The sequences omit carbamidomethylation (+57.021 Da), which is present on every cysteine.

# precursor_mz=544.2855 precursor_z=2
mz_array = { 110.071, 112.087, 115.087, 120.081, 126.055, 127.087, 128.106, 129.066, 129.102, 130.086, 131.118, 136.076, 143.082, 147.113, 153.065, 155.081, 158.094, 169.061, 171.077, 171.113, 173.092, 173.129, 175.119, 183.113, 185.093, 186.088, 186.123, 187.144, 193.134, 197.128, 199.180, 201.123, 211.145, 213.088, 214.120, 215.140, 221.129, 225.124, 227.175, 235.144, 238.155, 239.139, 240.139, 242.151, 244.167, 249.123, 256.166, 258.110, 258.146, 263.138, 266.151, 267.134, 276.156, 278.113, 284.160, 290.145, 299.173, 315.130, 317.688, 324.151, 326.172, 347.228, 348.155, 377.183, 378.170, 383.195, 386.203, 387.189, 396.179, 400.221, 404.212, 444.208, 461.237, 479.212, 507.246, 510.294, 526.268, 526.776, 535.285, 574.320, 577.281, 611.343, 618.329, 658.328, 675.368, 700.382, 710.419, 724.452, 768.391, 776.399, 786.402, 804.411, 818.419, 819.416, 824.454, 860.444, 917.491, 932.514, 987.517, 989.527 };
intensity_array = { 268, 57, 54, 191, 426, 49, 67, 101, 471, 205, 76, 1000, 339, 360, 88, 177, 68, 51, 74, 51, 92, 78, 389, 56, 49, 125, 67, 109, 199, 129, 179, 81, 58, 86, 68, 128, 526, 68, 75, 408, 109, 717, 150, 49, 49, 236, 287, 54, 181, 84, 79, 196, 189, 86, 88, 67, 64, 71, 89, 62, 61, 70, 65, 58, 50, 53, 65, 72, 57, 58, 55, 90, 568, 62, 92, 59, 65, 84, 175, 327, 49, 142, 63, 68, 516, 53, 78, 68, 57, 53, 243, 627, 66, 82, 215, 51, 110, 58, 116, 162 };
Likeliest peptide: (+42.01)-QLETLGQEK
Posterior probability: 85%
Other possibilities: another sequence or form (prob. 15%)
Chemical formula: C46H78N12O18
Matched intensity: 37%
Cleavages seen: 8 of 8
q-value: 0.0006
Taxon: Homo sapiens
Precursor neutral mass: 1086.556 Da
Peaks accounted for: [(129.102, "y1-H2O+"), (130.086, "y1-NH3+"), (143.082, "a1+"), (147.113, "y1+"), (171.077, "b1+"), (256.166, "a2+"), (258.146, "y2-H2O+"), (266.151, "b2-H2O+"), (267.134, "b2-NH3+"), (276.156, "y2+"), (284.160, "b2+"), (299.173, "LGQ internal"), (315.130, "GQE internal"), (386.203, "y3-H2O+"), (387.189, "y3-NH3+"), (396.179, "b3-NH3+"), (400.221, "TLGQ internal"), (404.212, "y3+"), (444.208, "y4-NH3+"), (461.237, "y4+"), (535.285, "precursor-H2O++"), (574.320, "y5+"), (675.368, "y6+"), (786.402, "y7-H2O+"), (804.411, "y7+"), (917.491, "y8+")]

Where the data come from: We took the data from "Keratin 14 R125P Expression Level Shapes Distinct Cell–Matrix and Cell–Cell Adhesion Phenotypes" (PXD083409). The sample was prepared from Homo sapiens. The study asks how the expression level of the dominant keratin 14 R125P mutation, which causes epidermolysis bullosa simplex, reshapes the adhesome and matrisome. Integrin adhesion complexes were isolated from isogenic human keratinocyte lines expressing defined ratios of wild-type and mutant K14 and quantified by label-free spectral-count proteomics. Conditions of this sample: material: integrin adhesion complexes from keratinocytes; time: 72 h culture; extract: DTBP-crosslinked integrin adhesion complex isolation, in-gel trypsin digestion. Proteins were cut into peptides with trypsin. Instrument of acquisition: Q Exactive HF.